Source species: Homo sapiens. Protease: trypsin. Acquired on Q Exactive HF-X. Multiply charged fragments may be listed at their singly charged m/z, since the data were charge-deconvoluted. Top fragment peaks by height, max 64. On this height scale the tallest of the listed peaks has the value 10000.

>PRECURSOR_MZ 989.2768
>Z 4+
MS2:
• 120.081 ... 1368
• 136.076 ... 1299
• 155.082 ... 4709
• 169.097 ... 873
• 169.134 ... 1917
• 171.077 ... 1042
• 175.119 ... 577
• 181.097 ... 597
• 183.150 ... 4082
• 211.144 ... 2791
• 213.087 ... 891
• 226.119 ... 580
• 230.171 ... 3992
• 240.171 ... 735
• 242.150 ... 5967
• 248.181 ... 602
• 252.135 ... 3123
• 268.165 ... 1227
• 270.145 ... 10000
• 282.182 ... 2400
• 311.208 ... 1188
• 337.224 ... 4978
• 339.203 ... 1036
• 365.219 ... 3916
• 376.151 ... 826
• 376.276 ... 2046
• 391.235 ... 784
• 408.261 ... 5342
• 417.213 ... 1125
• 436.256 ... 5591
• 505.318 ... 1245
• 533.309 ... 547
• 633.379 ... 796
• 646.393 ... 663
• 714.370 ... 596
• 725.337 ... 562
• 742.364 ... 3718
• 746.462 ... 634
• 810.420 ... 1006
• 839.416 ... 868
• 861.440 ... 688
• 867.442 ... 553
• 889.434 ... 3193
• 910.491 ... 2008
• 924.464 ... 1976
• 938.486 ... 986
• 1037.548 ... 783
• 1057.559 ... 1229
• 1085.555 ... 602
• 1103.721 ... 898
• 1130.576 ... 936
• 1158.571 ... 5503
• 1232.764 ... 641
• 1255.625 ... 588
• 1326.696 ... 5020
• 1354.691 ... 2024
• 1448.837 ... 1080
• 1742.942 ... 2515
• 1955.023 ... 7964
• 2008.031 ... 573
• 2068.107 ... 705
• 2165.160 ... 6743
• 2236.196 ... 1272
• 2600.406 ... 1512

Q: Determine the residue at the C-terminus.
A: The residue is lysine (K).

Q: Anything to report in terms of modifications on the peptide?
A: Modified: yes (acetylation on the N-terminus, a TMT 6/10/11-plex tag on K28 and a TMT 6/10/11-plex tag on K32).

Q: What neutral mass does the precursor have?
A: Applying (m/z − 1.00728) × 4 yields 3953.078 Da.

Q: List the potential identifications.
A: [+42.0106]-AGVFPYRGPGNPVPGPLAPLPDYMSEEK[+229.1629]LQEK[+229.1629]
Match confidence: high
Could also be: none found

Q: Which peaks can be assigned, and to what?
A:
376.276,y(1)
505.318,y(2)
633.379,y(3)
746.462,y(4)
1103.721,y(5)
1232.764,y(6)
1448.837,y(8)
1742.942,y(10)
1955.023,y(12)
2068.107,y(13)
2165.160,y(14)
2236.196,y(15)
2600.406,y(19)
171.077,b(2)
270.145,b(3)
417.213,b(4)
1158.571,b(11)
1255.625,b(12)
1354.691,b(13)
365.219,y(4)-NH3^2
252.135,b(3)-H2O
242.150,a(3)
1130.576,a(11)
1326.696,a(13)
155.082,GP internal
169.097,AP internal
183.150,PL-CO internal
211.144,PL internal
213.087,PD internal
268.165,GPL internal
282.182,PLA internal
339.203,GPLA internal
376.151,PDY internal
436.256,PGPLA internal
533.309,PGPLAP internal
120.081,Imm-F
136.076,Imm-Y
230.171,cleaved tag

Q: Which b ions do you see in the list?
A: b2, b3, b4, b11, b12 and b13.

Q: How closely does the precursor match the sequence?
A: Expected m/z 989.2773; deviation -0.6 ppm.

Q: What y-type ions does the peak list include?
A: y1, y2, y3, y4, y5, y6, y8, y10, y12, y13, y14, y15 and y19.

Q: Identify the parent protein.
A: Pre-mRNA-processing-splicing factor 8 (PRPF8, Q6P2Q9), residues 2 to 33.